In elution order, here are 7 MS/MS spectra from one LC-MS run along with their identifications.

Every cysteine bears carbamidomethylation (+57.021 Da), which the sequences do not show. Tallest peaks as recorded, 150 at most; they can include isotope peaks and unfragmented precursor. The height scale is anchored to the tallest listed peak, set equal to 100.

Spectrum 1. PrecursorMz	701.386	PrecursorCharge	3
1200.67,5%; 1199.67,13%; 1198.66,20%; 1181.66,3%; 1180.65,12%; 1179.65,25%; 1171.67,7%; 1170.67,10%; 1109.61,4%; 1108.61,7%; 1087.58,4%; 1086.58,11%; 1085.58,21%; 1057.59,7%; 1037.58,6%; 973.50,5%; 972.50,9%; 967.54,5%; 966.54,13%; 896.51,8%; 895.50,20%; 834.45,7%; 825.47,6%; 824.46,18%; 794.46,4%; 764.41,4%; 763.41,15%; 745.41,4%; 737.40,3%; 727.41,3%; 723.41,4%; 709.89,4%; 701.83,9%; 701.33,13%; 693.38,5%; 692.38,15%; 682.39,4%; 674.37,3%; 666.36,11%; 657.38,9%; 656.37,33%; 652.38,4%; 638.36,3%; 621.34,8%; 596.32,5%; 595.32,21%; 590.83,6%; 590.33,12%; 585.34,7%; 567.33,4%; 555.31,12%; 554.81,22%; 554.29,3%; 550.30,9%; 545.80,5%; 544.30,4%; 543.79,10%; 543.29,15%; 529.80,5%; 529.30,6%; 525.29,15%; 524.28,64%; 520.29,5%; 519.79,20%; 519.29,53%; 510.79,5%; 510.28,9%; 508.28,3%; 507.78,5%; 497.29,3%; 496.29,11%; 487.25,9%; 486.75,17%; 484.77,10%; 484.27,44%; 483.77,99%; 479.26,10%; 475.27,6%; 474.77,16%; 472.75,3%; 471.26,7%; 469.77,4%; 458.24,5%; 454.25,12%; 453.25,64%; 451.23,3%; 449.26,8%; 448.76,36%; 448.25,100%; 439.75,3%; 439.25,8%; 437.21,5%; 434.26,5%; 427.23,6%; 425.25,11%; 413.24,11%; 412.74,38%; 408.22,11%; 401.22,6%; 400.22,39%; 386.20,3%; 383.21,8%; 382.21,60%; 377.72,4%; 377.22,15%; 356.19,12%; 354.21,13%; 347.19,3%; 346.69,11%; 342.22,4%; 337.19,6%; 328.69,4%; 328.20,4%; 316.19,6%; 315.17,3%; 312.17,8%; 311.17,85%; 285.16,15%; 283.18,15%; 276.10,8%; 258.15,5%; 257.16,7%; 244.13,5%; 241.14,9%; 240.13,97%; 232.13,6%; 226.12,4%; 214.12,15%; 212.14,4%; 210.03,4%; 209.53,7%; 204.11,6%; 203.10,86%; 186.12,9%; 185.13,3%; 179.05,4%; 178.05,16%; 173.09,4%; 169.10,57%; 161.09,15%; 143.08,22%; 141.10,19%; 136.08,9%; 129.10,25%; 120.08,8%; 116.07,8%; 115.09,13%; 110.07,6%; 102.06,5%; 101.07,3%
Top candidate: KAAAATAAPAAAAAAPAAAAAAPAAAA, probability 0.99
Intensity explained: 59%
Stretches of unproven order: K1-A4, A5-A7, P16-A17, P23-A24
Peak annotations: y2-H2O 143.08 | y2 161.09 | y3-H2O 214.12 | internal AAT-H2O 226.12 | y3 232.13 | internal AAP 240.13 | internal AAP M+1 241.14 | internal AAT 244.13 | y4-H2O 285.16 | internal AAPA 311.17 | internal AAPA M+1 312.17 | internal AAAT 315.17 | b8^2 328.69 | b4 342.22 | b9^2 377.22 | b9^2 M+1 377.72 | internal PAAAA 382.21 | internal PAAAA M+1 383.21 | y5 400.22 | y5 M+1 401.22 | b10^2 412.74 | b10^2 M+1 413.24 | b11-H2O^2 439.25 | b11-H2O^2 M+1 439.75 | b11^2 448.25 | b11^2 M+1 448.76 | b11^2 M+2 449.26 | internal PAAAAA 453.25 | internal PAAAAA M+1 454.25 | y6 471.26 | b12-H2O^2 474.77 | b12-H2O^2 M+1 475.27 | b12^2 483.77 | b12^2 M+1 484.27 | b12^2 M+2 484.77 | b6-H2O 496.29 | b13-H2O^2 510.28 | b13-H2O^2 M+1 510.79 | b13^2 519.29 | b13^2 M+1 519.79 | b13^2 M+2 520.29 | b14-H2O^2 545.80 | b14^2 554.81 | b14^2 M+1 555.31 | b7-H2O 567.33 | b7 585.34 | b15^2 590.33 | b15^2 M+1 590.83 | b8-H2O 638.36 | b8 656.37 | b8 M+1 657.38 | b17^2 674.37 | b18^2 709.89 | b19^2 745.41 | b10 824.46 | b10 M+1 825.47 | b11 895.50 | b11 M+1 896.51 | b12 966.54 | b12 M+1 967.54 | b13 1037.58 | b14 1108.61 | b14 M+1 1109.61 | b15 1179.65 | b15 M+1 1180.65 | b15 M+2 1181.66

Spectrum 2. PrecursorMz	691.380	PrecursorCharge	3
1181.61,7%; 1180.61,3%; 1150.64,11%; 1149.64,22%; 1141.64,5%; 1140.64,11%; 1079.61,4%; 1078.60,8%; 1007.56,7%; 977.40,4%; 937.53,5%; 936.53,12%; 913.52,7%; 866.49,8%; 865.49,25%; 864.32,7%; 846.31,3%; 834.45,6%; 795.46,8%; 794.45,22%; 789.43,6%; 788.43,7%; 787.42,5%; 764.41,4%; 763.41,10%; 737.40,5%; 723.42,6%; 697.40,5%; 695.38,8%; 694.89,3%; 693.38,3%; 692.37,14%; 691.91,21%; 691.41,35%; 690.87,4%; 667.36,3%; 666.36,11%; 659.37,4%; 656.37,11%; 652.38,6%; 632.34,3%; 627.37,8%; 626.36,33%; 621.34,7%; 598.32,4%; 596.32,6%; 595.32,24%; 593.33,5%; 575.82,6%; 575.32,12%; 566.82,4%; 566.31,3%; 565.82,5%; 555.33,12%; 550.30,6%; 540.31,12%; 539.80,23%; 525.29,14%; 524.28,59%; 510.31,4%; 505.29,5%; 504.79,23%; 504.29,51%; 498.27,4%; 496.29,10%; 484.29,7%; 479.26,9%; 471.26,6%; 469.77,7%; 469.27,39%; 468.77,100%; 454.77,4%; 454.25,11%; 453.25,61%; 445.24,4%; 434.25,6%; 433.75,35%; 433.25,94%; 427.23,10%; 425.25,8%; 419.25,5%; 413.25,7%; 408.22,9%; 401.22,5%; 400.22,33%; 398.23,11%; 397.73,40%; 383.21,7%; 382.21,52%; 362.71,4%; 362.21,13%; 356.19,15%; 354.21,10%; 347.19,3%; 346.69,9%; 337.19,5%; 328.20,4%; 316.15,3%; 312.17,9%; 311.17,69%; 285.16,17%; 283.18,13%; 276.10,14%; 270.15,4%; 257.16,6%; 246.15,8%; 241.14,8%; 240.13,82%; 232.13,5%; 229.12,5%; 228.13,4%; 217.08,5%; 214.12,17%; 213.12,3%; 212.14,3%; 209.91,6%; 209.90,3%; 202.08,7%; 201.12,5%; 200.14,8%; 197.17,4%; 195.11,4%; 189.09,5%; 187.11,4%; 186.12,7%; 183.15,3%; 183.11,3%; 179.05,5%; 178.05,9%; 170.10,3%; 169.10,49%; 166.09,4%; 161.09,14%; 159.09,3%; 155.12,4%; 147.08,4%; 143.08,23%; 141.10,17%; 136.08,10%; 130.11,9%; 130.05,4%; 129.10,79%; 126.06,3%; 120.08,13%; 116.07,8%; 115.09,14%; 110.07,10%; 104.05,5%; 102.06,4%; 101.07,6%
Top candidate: KAAAAAAAPAAAAAAPAAAAAAPAAAA, probability 0.99
Intensity explained: 57%
Stretches of unproven order: K1-A2, P16-A17, P23-A24
Peak annotations: y2-H2O 143.08 | y2 161.09 | b2-NH3 183.11 | b2 200.14 | y3-H2O 214.12 | y3 232.13 | internal AAP 240.13 | internal AAP M+1 241.14 | y4-H2O 285.16 | internal AAAP 311.17 | internal AAAP M+1 312.17 | b9^2 362.21 | b9^2 M+1 362.71 | internal PAAAA 382.21 | internal PAAAA M+1 383.21 | b10^2 397.73 | b10^2 M+1 398.23 | y5 400.22 | y5 M+1 401.22 | b5 413.25 | b11^2 433.25 | b11^2 M+1 433.75 | b11^2 M+2 434.25 | internal PAAAAA 453.25 | internal PAAAAA M+1 454.25 | b12^2 468.77 | b12^2 M+1 469.27 | b12^2 M+2 469.77 | y6 471.26 | b6 484.29 | b13^2 504.29 | b13^2 M+1 504.79 | b13^2 M+2 505.29 | b14^2 539.80 | b14^2 M+1 540.31 | b7 555.33 | b15^2 575.32 | b15^2 M+1 575.82 | b8 626.36 | b8 M+1 627.37 | b17^2 659.37 | b18^2 694.89 | b9 723.42 | b10 794.45 | b10 M+1 795.46 | b11 865.49 | b11 M+1 866.49 | b12 936.53 | b12 M+1 937.53 | b13 1007.56 | b14 1078.60 | b14 M+1 1079.61 | b15 1149.64 | b15 M+1 1150.64

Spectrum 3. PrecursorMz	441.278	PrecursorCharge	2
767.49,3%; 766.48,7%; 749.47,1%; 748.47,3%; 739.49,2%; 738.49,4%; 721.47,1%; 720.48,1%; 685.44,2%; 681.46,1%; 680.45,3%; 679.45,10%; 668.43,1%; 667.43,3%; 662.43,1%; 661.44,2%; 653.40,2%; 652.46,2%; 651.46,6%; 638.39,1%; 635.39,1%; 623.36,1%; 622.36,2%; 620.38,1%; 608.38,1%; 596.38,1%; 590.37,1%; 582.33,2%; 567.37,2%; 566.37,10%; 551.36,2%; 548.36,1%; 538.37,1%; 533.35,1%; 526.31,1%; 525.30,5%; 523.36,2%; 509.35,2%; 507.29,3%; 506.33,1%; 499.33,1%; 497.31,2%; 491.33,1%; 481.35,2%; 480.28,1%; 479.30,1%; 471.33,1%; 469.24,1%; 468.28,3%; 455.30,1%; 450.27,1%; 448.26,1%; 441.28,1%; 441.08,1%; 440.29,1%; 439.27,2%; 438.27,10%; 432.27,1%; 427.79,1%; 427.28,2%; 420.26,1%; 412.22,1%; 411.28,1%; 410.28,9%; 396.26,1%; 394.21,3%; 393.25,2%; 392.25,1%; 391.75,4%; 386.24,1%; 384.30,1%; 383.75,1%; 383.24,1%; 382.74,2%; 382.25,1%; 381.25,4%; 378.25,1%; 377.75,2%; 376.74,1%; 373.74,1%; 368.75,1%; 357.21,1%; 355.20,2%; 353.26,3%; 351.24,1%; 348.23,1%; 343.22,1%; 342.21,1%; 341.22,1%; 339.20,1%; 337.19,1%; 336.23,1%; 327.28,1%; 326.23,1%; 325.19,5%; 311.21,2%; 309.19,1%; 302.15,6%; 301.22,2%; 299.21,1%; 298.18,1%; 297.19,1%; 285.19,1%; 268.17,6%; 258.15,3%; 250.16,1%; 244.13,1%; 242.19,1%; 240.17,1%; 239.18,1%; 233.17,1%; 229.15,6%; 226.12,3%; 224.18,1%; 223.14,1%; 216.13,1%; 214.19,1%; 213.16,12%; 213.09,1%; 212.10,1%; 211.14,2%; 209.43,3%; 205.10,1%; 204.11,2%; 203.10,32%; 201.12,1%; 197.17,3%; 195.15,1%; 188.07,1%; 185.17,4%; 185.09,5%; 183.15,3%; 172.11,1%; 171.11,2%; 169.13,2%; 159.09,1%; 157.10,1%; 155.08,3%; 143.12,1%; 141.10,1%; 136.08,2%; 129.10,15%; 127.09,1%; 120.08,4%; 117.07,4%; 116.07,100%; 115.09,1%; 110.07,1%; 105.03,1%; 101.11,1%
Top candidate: KIGPLGLSP, probability 0.99
Intensity explained: 58%
Stretches of unproven order: K1-I2
Peak annotations: a1 101.11 | y1 116.07 | y1 M+1 117.07 | internal GP-CO 127.09 | internal IG-CO 143.12 | internal GP 155.08 | internal IG 171.11 | internal PL-CO 183.15 | y2-H2O 185.09 | internal LS 201.12 | y2 203.10 | y2 M+1 204.11 | internal PL 211.14 | a2 214.19 | b2-H2O 224.18 | b2 242.19 | internal GLS 258.15 | internal IGP 268.17 | y3-H2O 298.18 | b3 299.21 | internal GPLG 325.19 | y4-H2O 355.20 | internal IGPL 381.25 | internal IGPL M+1 382.25 | b4 396.26 | precursor-H2O^2 432.27 | precursor^2 441.28 | y5-H2O 468.28 | a5 481.35 | b5-H2O 491.33 | b5 509.35 | a6 538.37 | b6-H2O 548.36 | b6 566.37 | b6 M+1 567.37 | y7-H2O 622.36 | y7-H2O M+1 623.36 | a7 651.46 | a7 M+1 652.46 | b7-H2O 661.44 | b7 679.45 | b7 M+1 680.45 | b7 M+2 681.46 | a8 738.49 | a8 M+1 739.49 | b8-H2O 748.47 | b8-H2O M+1 749.47 | b8 766.48 | b8 M+1 767.49

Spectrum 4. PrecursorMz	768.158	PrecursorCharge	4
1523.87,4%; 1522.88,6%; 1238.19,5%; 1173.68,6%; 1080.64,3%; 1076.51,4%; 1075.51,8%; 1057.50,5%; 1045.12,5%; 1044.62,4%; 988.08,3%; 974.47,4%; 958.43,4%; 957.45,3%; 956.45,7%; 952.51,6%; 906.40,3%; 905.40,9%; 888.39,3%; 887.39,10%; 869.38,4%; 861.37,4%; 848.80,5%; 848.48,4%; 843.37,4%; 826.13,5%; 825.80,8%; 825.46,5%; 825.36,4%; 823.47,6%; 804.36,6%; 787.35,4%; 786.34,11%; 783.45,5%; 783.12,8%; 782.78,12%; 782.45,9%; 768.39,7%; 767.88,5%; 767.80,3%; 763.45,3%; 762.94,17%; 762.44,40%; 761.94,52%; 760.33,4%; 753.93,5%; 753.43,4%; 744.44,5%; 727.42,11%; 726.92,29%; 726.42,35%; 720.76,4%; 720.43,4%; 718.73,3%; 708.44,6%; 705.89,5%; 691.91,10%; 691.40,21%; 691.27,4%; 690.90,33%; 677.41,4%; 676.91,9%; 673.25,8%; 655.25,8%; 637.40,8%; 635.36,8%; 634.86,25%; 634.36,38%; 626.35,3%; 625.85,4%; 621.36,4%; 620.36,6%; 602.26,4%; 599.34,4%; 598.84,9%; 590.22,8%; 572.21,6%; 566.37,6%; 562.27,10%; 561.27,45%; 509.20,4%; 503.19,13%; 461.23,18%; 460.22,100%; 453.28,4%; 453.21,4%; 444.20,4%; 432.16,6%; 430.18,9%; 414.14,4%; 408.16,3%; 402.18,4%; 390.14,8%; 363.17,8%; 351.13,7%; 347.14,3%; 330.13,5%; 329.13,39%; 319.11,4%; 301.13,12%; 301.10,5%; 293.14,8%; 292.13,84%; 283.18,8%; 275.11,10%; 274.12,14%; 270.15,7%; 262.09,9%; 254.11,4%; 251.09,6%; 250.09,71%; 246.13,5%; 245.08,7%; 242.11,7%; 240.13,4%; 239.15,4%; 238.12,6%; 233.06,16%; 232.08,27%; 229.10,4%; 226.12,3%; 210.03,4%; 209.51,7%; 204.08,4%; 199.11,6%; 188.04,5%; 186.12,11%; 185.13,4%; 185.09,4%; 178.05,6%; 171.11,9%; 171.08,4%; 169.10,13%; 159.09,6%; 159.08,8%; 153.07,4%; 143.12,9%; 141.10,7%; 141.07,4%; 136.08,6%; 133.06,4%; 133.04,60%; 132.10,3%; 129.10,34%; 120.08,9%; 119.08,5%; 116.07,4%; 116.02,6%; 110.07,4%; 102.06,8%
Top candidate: KQKELRDIANAIAAPGKGILAADESTGTCA, probability 0.90
Intensity explained: 43%
Protein match: Fructose-bisphosphate aldolase (A0A1I8GQU2)
Organism: Macrostomum lignano
Stretches of unproven order: K1-N10, P15-I19, A22-D23, C29-A30
Peak annotations: imm(E) 102.06 | b2-H2O^2 120.08 | imm(C(cam)) 133.04 | internal APG 226.12 | y2-H2O 232.08 | b2-H2O 239.15 | b2-NH3 240.13 | y2 250.09 | y2 M+1 251.09 | internal PGK 283.18 | internal GTC-H2O 301.10 | internal GTC 319.11 | y3 351.13 | y4-H2O 390.14 | y4 408.16 | internal PGKGI 453.28 | y5 509.20 | internal PGKGIL 566.37 | b10^2 598.84 | b10^2 M+1 599.34 | b11-NH3^2 625.85 | b11-NH3^2 M+1 626.35 | b11^2 634.36 | b11^2 M+1 634.86 | b11^2 M+2 635.36 | b12^2 690.90 | b12^2 M+1 691.40 | b12^2 M+2 691.91 | b21^3 720.43 | b21^3 M+1 720.76 | b13^2 726.42 | b13^2 M+1 726.92 | b13^2 M+2 727.42 | b14-NH3^2 753.43 | b14-NH3^2 M+1 753.93 | b14^2 761.94 | b14^2 M+1 762.44 | b14^2 M+2 762.94 | b14^2 M+3 763.45 | b23^3 782.45 | b23^3 M+1 782.78 | b23^3 M+2 783.12 | b23^3 M+3 783.45 | b24^3 825.46 | b24^3 M+1 825.80 | b24^3 M+2 826.13 | b19^2 988.08 | b20^2 1044.62 | b20^2 M+1 1045.12 | b14 1522.88 | b14 M+1 1523.87

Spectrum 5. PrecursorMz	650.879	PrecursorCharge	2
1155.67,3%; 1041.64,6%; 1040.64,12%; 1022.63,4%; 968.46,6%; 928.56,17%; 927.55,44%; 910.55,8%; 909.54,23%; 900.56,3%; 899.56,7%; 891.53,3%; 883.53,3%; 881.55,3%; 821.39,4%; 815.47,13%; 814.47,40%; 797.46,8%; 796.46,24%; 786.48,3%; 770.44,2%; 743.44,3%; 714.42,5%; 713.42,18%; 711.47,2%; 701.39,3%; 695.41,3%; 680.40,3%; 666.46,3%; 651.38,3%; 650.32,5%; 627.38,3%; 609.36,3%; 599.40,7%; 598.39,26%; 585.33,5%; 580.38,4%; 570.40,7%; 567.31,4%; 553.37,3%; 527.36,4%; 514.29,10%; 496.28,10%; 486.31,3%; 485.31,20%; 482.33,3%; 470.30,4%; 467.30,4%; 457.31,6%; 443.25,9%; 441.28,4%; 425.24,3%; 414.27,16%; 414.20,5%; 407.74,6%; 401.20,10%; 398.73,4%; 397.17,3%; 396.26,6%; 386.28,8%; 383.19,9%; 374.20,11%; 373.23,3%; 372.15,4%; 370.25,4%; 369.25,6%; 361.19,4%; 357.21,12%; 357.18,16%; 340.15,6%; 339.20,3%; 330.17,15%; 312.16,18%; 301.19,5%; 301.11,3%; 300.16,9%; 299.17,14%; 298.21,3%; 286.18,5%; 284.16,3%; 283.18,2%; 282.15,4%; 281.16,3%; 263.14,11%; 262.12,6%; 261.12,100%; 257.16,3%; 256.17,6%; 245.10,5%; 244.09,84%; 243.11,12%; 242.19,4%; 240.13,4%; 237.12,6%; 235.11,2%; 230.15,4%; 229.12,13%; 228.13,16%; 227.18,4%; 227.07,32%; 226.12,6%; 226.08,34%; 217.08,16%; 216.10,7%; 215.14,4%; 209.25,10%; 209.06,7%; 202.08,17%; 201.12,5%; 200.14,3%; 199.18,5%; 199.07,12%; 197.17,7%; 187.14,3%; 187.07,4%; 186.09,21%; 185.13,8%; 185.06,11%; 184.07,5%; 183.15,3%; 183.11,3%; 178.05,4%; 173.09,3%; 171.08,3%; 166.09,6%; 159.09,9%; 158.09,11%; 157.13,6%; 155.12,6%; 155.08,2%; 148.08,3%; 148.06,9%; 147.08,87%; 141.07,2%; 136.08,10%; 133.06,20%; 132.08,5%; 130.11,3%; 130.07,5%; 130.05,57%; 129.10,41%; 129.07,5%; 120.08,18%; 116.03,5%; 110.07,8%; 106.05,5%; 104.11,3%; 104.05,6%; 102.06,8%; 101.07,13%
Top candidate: KTAIAIDTIINQ, probability 0.99
Intensity explained: 63%
Stretches of unproven order: K1-T2
Peak annotations: imm(Q) 101.07 | y1-H2O 129.07 | y1-NH3 130.05 | y1 147.08 | y1 M+1 148.08 | internal TA-H2O 155.08 | internal AI-CO 157.13 | internal TA 173.09 | internal AI 185.13 | internal TI-CO 187.14 | internal DT-H2O 199.07 | internal II-CO 199.18 | internal IN-CO 200.14 | internal ID-CO 201.12 | internal TI 215.14 | internal DT 217.08 | internal II 227.18 | internal IN 228.13 | internal ID 229.12 | b2 230.15 | y2-H2O 243.11 | y2-NH3 244.09 | y2-NH3 M+1 245.10 | internal AIA 256.17 | y2 261.12 | y2 M+1 262.12 | b3-H2O 283.18 | b3-NH3 284.16 | internal TAI 286.18 | internal IAI 298.21 | internal AID 300.16 | b3 301.19 | internal IDT-H2O 312.16 | internal IDT 330.17 | y3-NH3 357.18 | b7^2 357.21 | internal AIAI 369.25 | y3 374.20 | a4 386.28 | b4-H2O 396.26 | b8-H2O^2 398.73 | internal AIDT 401.20 | b8^2 407.74 | b4 414.27 | internal IDTI 443.25 | a5 457.31 | b5-H2O 467.30 | b5 485.31 | b5 M+1 486.31 | a6 570.40 | b6-H2O 580.38 | b6 598.39 | b6 M+1 599.40 | b7-H2O 695.41 | b7 713.42 | b7 M+1 714.42 | a8 786.48 | b8-H2O 796.46 | b8-H2O M+1 797.46 | b8 814.47 | b8 M+1 815.47 | a9 899.56 | a9 M+1 900.56 | b9-H2O 909.54 | b9-H2O M+1 910.55 | b9 927.55 | b9 M+1 928.56 | b10-H2O 1022.63 | b10 1040.64 | b10 M+1 1041.64

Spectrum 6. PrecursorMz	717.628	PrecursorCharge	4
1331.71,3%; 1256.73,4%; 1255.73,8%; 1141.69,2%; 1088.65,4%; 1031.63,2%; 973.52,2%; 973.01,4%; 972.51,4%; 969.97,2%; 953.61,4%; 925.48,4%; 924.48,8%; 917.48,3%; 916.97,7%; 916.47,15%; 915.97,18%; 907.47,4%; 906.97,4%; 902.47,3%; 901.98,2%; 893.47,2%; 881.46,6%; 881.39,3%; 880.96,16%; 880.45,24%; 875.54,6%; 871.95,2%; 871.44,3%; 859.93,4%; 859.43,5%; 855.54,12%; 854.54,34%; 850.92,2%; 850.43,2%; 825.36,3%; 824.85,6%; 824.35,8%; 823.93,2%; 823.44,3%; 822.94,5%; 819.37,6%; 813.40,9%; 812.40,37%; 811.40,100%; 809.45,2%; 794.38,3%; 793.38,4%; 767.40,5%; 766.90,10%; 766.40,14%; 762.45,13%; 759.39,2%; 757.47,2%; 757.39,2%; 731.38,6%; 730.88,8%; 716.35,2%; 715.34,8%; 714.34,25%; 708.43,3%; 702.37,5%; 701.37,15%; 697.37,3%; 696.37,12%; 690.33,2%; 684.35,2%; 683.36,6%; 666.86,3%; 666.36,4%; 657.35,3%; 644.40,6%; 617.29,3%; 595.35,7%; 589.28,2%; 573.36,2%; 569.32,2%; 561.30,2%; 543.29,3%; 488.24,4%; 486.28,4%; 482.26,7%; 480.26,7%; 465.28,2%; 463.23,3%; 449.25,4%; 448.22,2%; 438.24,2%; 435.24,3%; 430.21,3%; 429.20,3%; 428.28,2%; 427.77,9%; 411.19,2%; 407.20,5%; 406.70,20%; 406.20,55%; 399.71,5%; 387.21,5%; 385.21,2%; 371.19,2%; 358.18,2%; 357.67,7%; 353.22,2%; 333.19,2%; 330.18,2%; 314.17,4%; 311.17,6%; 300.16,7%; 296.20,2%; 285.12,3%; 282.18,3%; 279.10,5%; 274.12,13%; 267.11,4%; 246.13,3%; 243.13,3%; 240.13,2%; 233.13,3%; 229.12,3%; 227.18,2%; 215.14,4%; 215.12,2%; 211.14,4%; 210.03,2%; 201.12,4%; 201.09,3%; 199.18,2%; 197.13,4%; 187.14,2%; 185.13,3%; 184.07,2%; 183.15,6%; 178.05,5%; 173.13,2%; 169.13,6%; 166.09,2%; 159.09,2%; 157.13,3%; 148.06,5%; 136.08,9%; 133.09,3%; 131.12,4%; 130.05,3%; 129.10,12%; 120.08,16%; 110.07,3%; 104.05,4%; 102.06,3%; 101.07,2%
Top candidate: KEETTTEGKTLIEALDAIIPPERPTD, probability 0.99
Intensity explained: 56%
Stretches of unproven order: K1-T5, G8-I12, E22-D26
Peak annotations: imm(E) 102.06 | internal AL-CO 157.13 | internal IP-CO 183.15 | internal AL 185.13 | internal TL-CO 187.14 | internal TL-H2O 197.13 | internal LI-CO 199.18 | internal EA 201.09 | internal LD-CO 201.12 | internal IP 211.14 | internal TL 215.14 | internal LI 227.18 | internal LD 229.12 | b2-H2O 240.13 | internal IE 243.13 | internal ALD 300.16 | internal IEA 314.17 | y6^2 357.67 | y6^2 M+1 358.18 | internal ALDA 371.19 | y7^2 406.20 | y7^2 M+1 406.70 | y7^2 M+2 407.20 | internal EALD 429.20 | internal PPER 480.26 | b5 589.28 | y5 617.29 | b12-H2O^2 657.35 | b12^2 666.36 | b12^2 M+1 666.86 | b6 690.33 | y6 714.34 | y6 M+1 715.34 | y6 M+2 716.35 | b13^2 730.88 | b13^2 M+1 731.38 | b14-H2O^2 757.39 | b14^2 766.40 | b14^2 M+1 766.90 | b14^2 M+2 767.40 | y7-H2O 793.38 | y7-NH3 794.38 | y7 811.40 | y7 M+1 812.40 | y7 M+2 813.40 | b7 819.37 | b15^2 822.94 | b15^2 M+1 823.44 | b15^2 M+2 823.93 | b16-H2O^2 871.44 | b16-H2O^2 M+1 871.95 | b16^2 880.45 | b17-H2O^2 906.97 | b17-H2O^2 M+1 907.47 | b17^2 915.97 | b17^2 M+1 916.47 | b17^2 M+2 916.97 | b17^2 M+3 917.48 | y8 924.48 | y8 M+1 925.48 | b18^2 972.51 | b18^2 M+1 973.01 | b18^2 M+2 973.52 | b12 1331.71

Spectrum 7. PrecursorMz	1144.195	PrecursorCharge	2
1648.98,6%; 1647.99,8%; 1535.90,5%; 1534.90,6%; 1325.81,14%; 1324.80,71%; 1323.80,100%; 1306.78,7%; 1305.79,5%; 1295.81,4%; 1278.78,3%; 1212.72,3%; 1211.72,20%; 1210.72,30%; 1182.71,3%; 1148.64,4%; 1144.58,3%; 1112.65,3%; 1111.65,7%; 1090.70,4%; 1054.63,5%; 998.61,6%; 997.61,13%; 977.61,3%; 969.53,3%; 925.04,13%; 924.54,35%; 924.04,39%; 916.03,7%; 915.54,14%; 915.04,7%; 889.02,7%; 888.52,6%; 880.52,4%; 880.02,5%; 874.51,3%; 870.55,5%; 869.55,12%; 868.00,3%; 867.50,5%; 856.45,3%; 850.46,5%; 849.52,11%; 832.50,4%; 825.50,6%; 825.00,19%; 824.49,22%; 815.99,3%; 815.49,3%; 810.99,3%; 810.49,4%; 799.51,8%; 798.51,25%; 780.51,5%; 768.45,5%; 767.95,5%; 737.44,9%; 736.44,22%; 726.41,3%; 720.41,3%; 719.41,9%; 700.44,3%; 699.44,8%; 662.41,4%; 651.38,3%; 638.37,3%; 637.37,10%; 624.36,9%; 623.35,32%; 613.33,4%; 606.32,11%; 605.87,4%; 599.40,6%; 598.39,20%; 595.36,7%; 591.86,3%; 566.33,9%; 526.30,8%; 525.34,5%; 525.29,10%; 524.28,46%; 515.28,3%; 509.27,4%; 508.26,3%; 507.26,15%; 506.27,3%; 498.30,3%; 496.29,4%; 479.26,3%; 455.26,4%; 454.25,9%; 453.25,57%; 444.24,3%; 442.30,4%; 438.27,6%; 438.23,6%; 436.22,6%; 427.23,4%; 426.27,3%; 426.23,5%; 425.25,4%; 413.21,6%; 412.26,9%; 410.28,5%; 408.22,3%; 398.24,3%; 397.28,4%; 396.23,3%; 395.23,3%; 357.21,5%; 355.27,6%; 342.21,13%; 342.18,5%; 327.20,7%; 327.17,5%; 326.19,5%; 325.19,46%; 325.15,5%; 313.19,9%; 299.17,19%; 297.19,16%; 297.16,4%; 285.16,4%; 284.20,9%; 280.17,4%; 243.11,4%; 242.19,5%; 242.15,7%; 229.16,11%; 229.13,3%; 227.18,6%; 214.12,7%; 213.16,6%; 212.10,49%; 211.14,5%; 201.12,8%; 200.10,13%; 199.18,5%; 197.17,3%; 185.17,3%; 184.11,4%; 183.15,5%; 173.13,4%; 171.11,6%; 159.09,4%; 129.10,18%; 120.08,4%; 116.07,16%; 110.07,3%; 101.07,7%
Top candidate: KLLSGVTVAQGGVLPNIQAVLLP, probability 0.99
Intensity explained: 67%
Stretches of unproven order: K1-L2, G5-V6, P15-N16, V20-L21
Peak annotations: imm(Q) 101.07 | y1 116.07 | y2-H2O 211.14 | internal GGV 214.12 | y2 229.16 | b2 242.19 | internal QGG 243.11 | internal AVL 284.20 | internal VAQ 299.17 | internal IQA 313.19 | internal LPN 325.19 | internal LPN M+1 326.19 | internal GGVL 327.20 | internal QGGV 342.18 | b3 355.27 | internal LSGV 357.21 | internal AVLL 397.28 | internal IQAV 412.26 | internal NIQA 427.23 | internal LPNI 438.27 | b4 442.30 | internal PNIQ 453.25 | internal PNIQ M+1 454.25 | internal PNIQA 524.28 | internal PNIQA M+1 525.29 | b6 598.39 | b6 M+1 599.40 | b13^2 605.87 | internal PNIQAV 623.35 | internal PNIQAV M+1 624.36 | b14^2 662.41 | b7 699.44 | b7 M+1 700.44 | b16^2 767.95 | b16^2 M+1 768.45 | b8-H2O 780.51 | b8 798.51 | b8 M+1 799.51 | b17-H2O^2 815.49 | b17-H2O^2 M+1 815.99 | b17^2 824.49 | b17^2 M+1 825.00 | b17^2 M+2 825.50 | b9 869.55 | b9 M+1 870.55 | b18-NH3^2 880.02 | b18-NH3^2 M+1 880.52 | b18^2 888.52 | b18^2 M+1 889.02 | b19-H2O^2 915.04 | b19-NH3^2 915.54 | b19-NH3^2 M+1 916.03 | b19^2 924.04 | b19^2 M+1 924.54 | b19^2 M+2 925.04 | b10 997.61 | b10 M+1 998.61 | b11 1054.63 | b12 1111.65 | b12 M+1 1112.65 | b13 1210.72 | b13 M+1 1211.72 | b13 M+2 1212.72 | a14 1295.81 | b14-H2O 1305.79 | b14-NH3 1306.78 | b14 1323.80 | b14 M+1 1324.80 | b14 M+2 1325.81 | b16 1534.90 | b16 M+1 1535.90 | b17 1647.99 | b17 M+1 1648.98

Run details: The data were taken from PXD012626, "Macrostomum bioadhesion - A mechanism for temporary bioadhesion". Sample from Macrostomum lignano. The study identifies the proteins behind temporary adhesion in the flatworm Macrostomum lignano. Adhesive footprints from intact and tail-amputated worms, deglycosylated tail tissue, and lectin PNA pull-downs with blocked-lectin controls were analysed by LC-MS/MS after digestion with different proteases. Conditions of this sample: strain: DV1; material: tail tissue; extract: deglycosylated. Digest: Lys-N. MS2 spectra: HCD, acquired on Q Exactive.